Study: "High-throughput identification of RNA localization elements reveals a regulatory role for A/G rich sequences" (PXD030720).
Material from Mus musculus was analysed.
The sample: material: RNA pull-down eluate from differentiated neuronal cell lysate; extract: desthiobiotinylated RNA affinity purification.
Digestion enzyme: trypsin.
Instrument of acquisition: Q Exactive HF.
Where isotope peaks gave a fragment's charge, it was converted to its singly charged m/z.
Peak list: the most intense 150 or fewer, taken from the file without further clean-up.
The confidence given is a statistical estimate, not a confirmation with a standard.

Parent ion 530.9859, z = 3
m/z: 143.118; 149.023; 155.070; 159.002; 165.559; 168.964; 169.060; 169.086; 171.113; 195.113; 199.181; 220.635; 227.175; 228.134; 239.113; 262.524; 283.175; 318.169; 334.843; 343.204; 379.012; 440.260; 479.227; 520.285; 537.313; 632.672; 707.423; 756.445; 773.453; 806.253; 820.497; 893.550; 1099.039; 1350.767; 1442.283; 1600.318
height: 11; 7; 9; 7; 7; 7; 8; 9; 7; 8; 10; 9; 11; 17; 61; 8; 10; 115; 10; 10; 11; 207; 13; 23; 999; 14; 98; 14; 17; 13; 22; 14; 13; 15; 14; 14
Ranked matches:
#1 INLTVVRILQEHR - 0.60
#2 another sequence or form - 0.40
Fragment matches: 228.134: b2